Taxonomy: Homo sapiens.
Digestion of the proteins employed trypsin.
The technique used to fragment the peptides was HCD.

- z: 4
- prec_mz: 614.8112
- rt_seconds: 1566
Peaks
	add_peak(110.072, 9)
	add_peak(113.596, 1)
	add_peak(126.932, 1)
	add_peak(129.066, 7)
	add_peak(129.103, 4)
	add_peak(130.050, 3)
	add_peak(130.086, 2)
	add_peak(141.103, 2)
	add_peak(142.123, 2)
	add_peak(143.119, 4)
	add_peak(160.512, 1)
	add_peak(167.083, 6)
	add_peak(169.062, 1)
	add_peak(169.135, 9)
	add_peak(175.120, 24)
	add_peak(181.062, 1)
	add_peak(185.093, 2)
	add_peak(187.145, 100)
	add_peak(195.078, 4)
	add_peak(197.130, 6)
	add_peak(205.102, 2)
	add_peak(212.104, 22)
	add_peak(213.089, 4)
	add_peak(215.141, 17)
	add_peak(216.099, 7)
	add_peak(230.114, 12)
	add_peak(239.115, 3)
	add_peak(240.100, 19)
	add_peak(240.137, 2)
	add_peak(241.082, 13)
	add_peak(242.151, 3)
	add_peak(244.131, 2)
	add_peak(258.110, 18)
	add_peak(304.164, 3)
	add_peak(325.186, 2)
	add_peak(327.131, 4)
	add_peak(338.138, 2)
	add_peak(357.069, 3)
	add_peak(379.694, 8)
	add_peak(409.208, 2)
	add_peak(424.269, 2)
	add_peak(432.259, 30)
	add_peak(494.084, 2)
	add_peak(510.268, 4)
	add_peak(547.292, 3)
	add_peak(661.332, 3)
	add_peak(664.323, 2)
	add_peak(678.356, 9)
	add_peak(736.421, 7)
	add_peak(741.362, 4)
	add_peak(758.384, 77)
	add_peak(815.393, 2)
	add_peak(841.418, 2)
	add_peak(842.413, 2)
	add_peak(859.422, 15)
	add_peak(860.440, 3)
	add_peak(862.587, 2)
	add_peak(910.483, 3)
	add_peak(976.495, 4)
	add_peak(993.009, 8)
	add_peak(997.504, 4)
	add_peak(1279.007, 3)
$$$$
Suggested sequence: TLQEPVARPSGASSSQ(+0.98)TPNDKER [0.50] or TLQEPVARPSGASSSQTPNDKER isolated at M+1 [0.35] or TLQ(+0.98)EPVARPSGASSSQTPNDKER [0.05]
Protein match: tRNA-uridine aminocarboxypropyltransferase 2 (DTWD2, Q8NBA8); Species: Homo sapiens; Measured neutral mass: 2455.216 Da
Explained peaks for the first candidate:
y1 175.12
y2 304.16
y3 432.26
y4 547.29
y5 661.33
y6 758.38
y6 2+ 379.69
y7 859.42
b2 215.14
y6-NH3 741.36
y7-H2O 841.42
y7-NH3 842.41
b2-H2O 197.13
b3-H2O 325.19
a2 187.15
internal-GA 129.07
internal-PS-H2O 167.08
internal-PS 185.09
internal-PN 212.10
internal-SGA 216.10
internal-QE-CO 230.11
internal-QE-H2O 240.10
internal-LQ 242.15
internal-DK 244.13
internal-QE 258.11
internal-PND 327.13
internal-PVAR 424.27